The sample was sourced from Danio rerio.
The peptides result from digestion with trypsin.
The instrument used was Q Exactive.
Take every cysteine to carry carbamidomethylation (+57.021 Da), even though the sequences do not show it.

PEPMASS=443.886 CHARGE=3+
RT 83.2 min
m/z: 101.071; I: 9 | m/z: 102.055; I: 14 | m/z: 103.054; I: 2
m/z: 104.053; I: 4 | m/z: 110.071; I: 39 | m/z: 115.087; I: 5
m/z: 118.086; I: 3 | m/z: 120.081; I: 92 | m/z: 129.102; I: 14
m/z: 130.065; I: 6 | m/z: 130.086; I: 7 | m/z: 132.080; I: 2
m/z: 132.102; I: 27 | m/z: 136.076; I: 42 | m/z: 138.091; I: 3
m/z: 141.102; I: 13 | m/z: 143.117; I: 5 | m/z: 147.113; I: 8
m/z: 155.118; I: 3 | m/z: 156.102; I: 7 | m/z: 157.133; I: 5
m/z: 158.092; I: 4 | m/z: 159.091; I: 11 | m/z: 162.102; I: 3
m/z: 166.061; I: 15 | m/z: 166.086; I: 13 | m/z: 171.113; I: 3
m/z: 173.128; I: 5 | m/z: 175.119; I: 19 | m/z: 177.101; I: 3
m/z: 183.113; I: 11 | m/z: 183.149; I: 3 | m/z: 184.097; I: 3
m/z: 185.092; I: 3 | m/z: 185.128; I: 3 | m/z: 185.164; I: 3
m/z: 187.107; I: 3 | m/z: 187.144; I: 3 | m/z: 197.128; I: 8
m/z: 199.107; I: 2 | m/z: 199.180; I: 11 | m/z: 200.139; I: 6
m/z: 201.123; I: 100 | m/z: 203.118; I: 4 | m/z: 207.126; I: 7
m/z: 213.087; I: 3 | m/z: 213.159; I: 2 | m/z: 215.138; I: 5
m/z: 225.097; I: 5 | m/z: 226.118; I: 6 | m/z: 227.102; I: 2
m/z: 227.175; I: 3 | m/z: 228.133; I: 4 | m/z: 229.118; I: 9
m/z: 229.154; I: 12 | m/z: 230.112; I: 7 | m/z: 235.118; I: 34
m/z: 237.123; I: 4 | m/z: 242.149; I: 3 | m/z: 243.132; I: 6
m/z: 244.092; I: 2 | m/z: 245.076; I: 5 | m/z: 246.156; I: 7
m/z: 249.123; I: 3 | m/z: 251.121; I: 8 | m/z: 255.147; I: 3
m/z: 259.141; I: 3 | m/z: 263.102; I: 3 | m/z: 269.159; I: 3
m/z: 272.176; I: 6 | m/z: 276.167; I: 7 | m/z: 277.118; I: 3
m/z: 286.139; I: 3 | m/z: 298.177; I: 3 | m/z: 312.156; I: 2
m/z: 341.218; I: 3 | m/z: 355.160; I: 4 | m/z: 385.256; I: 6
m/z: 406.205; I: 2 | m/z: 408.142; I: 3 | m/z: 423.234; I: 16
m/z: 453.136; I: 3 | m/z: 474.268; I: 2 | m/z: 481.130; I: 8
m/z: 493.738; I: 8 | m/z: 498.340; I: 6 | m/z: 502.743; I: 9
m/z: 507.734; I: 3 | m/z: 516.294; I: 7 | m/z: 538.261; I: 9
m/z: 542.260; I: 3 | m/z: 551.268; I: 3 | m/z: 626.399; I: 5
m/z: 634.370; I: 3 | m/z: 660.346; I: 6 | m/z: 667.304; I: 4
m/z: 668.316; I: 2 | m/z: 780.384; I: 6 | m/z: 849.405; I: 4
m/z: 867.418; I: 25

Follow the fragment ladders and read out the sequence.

Taking the precursor at m/z 443.886 with its charge of 3+, we get a neutral mass of 1328.636 Da.

The y ions, taken from the C-terminus, build up from water plus a proton (19.018):
y1 175.119: +156.101 = R
y2 276.167: +101.048 = T
y3 423.234: +147.067 = F
y4 538.261: +115.027 = D
y5 667.304: +129.043 = E
y6 780.384: +113.080 = L/I
y7 867.418: +87.034 = S
From: last y ion; to: whole peptide (MH+); difference: 462.23 = residues not identified by this step

Together the steps give <gap 462.23>SLEDFTR, with each open stretch written as its mass. L is written for L/I.

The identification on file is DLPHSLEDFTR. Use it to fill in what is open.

462.23 = DLPH (calculated 462.223)
The whole peptide comes to 1328.636 Da, against 1328.636 measured.

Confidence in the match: 99%
Ions assigned: {"y1": 175.12, "y2": 276.17, "y3": 423.23, "y4": 538.26, "y5": 667.30, "y6": 780.38, "y7": 867.42, "y8++": 502.74, "y9++": 551.27, "b2": 229.12, "y1-NH3": 158.09, "y2-NH3": 259.14, "y3-NH3": 406.21, "y3-H2O++": 203.12, "y7-H2O": 849.41, "y8-H2O++": 493.74, "y9-H2O++": 542.26, "a2": 201.12, "a3": 298.18, "internal LE-CO": 215.14, "internal HS": 225.10, "internal PH": 235.12, "internal LE": 243.13, "internal ED": 245.08, "internal FT": 249.12, "internal DF": 263.10, "imm E": 102.06, "imm H": 110.07, "imm F": 120.08}